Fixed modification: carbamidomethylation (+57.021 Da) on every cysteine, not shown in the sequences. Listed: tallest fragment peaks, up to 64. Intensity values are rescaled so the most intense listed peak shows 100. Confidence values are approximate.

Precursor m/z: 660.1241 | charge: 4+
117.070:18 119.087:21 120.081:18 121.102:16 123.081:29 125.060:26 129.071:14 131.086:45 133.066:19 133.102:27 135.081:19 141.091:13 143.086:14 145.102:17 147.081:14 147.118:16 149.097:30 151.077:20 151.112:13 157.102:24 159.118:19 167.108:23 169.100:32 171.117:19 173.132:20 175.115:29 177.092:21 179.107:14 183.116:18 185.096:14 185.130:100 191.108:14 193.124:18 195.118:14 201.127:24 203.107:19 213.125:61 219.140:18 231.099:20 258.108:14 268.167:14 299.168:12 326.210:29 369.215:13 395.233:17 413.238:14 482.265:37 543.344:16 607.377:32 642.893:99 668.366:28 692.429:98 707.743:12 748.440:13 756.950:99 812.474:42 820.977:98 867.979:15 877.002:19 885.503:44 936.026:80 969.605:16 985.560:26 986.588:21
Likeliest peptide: (ac)-AVLSSPAVTEQEVAQVASAILSLRR
Certainty: 80%
Could also be: none in contention
Measured neutral mass: 2636.467 Da
Fragment ions:
m/z 185.130: a2
m/z 756.950: y14++
m/z 642.893: y12++
m/z 820.977: y15++
m/z 692.429: y13++
m/z 936.026: y17++
m/z 213.125: b2
m/z 885.503: y16++
m/z 812.474: y15-NH3++
m/z 482.265: b5-H2O
m/z 607.377: y11++
m/z 326.210: b3
m/z 668.366: b7
m/z 985.560: y18++
m/z 201.127: LS internal
m/z 231.099: TE internal
m/z 395.233: b4-H2O
m/z 543.344: y10++
m/z 413.238: b4
m/z 258.108: EQ internal
m/z 268.167: PAV internal
m/z 369.215: PAVT internal
m/z 748.440: y14-NH3++

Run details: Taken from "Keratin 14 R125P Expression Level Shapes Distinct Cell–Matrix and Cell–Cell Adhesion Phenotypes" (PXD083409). The sample under study is from Homo sapiens. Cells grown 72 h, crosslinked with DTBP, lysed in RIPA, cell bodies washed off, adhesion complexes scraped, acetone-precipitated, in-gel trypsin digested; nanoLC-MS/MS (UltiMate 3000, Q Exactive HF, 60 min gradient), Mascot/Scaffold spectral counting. Experimental condition: material: integrin adhesion complexes from keratinocytes; time: 72 h culture; extract: DTBP-crosslinked integrin adhesion complex isolation, in-gel trypsin digestion. The peptides result from digestion with trypsin. The instrument was Q Exactive HF.